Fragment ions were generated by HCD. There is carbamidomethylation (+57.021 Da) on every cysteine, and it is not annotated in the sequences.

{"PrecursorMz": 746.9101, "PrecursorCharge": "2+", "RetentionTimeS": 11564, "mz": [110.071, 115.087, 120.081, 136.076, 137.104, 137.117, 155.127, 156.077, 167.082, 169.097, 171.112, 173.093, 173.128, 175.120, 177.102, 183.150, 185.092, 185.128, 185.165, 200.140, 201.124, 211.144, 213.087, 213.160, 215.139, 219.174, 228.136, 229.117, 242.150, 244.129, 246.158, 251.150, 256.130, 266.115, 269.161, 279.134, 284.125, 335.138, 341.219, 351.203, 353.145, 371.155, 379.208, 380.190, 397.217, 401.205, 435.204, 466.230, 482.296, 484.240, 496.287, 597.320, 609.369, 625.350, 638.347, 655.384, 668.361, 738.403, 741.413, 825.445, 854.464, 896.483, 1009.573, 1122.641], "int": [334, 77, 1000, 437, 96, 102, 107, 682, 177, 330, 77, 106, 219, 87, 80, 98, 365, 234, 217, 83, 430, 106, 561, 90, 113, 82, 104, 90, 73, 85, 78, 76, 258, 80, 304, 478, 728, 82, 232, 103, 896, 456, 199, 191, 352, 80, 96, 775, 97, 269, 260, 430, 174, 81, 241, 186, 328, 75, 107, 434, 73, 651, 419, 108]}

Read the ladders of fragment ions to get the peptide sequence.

In neutral form, the 2+ precursor at m/z 746.9101 has a mass of 1491.806 Da.

y ladder, read from the C-terminal end, beginning with water plus a proton (19.018):
y1 156.077: +137.059 = H
y2 269.161: +113.084 = L/I
y3 397.217: +128.056 = Q
y4 496.287: +99.070 = V
y5 609.369: +113.082 = L/I
y6 738.403: +129.034 = E
y7 825.445: +87.042 = S
y8 896.483: +71.038 = A
y9 1009.573: +113.090 = L/I
y10 1122.641: +113.068 = L/I
Intact peptide (MH+) less the final y ion: 370.17 = a stretch of undetermined residues

b series, N-terminal residue first, counted from a proton (1.007):
b2 213.087: +212.080 = tentatively D + P, order unknown
b3 284.125: +71.038 = A
b4 371.155: +87.030 = S
b5 484.240: +113.085 = L/I
b6 597.320: +113.080 = L/I
b7 668.361: +71.041 = A

These steps get as far as <212.080>ASLLASELVQLH, leaving the gaps open. Mass does not tell L from I, so L stands for either.

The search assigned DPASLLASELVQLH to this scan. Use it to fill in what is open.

- DP: calculated 212.080, observed 212.080
Calculated mass 1491.793 Da; observed 1491.806 Da.

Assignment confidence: 0.99
Annotation:
156.077  y1
269.161  y2
397.217  y3
496.287  y4
609.369  y5
738.403  y6
825.445  y7
896.483  y8
1009.573  y9
1122.641  y10
213.087  b2
284.125  b3
371.155  b4
484.240  b5
597.320  b6
668.361  b7
251.150  y2-H2O
379.208  y3-H2O
380.190  y3-NH3
266.115  b3-H2O
353.145  b4-H2O
466.230  b5-H2O
185.092  a2
256.130  a3
169.097  int(PA)
173.128  int(SL-CO)
185.128  int(LA)
185.165  int(LV-CO)
200.140  int(VQ-CO)
201.124  int(SL)
213.160  int(LV)
228.136  int(VQ)
242.150  int(QL)
341.219  int(LVQ)
401.205  int(LASE)
482.296  int(PASLL)
110.071  imm(H)